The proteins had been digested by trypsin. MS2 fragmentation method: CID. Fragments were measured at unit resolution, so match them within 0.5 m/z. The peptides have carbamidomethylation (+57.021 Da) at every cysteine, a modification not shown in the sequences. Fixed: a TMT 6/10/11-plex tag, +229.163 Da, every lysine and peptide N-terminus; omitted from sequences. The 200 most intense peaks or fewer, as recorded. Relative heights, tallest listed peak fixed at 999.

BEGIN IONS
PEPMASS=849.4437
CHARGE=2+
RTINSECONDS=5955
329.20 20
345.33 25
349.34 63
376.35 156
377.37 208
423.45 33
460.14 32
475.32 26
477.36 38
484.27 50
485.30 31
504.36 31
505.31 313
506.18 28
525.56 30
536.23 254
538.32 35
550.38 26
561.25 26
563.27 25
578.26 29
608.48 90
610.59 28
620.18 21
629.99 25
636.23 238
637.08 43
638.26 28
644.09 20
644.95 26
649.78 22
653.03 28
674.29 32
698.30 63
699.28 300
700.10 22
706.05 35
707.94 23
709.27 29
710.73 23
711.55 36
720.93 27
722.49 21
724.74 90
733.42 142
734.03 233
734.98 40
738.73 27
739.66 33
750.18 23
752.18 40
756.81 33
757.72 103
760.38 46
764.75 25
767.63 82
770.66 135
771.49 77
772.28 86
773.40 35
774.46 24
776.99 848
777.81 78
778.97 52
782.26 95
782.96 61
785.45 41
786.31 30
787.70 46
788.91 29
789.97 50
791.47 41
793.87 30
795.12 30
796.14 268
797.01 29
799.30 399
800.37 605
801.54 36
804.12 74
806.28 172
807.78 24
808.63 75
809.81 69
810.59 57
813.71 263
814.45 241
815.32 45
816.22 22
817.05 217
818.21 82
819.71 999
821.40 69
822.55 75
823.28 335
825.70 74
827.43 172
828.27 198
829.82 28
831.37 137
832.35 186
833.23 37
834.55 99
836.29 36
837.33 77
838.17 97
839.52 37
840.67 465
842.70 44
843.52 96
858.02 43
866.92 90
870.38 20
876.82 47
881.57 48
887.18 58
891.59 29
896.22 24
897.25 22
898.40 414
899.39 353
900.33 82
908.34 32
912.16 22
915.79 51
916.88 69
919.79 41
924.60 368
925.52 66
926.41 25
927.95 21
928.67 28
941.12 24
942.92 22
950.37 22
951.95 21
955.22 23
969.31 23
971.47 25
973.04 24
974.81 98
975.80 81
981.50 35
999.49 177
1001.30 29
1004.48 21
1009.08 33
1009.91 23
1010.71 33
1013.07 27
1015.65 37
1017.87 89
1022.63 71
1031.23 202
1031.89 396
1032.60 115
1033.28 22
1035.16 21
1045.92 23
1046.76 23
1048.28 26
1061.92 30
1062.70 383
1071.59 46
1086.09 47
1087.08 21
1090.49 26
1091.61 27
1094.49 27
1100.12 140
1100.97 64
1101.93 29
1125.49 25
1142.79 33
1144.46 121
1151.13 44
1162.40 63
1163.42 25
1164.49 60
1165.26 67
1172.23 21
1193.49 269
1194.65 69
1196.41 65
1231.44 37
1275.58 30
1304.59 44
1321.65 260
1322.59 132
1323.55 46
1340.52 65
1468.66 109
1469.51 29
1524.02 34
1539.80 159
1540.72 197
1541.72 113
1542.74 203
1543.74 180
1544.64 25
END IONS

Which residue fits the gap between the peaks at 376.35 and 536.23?
Measured gap 159.88 versus residue mass 160.03: a match to cysteine (C) with carbamidomethylation.

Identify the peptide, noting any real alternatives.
{"FQMYVTYCK": 0.99}

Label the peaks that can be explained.
y1+ 376.35, y2+ 536.23, y3+ 699.28, y4+ 800.37, y5+ 899.39, y6+ 1062.70, y7+ 1193.49, y8+ 1321.65, b2+ 505.31, b3+ 636.23, b4+ 799.30, b5+ 898.40, b6+ 999.49, b8+ 1322.59, b4-NH3+ 782.26, b7-H2O+ 1144.46, precursor-H2O++ 840.67, b2+ isotope 506.18, b3+ isotope 637.08, y3+ isotope 700.10, y4+ isotope 801.54, y5+ isotope 900.33, y7+ isotope 1194.65, b8+ isotope 1323.55

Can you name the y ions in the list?
y1, y2, y3, y4, y5, y6, y7 and y8.

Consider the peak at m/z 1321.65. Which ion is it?
The ion at m/z 1321.65 is y8+, corresponding to the last 8 residues (QMYVTYCK), charge 1+.

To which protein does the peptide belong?
Kalirin (Kalrn, A2CG49), residues 1342 to 1350 (shared; other genes: 1).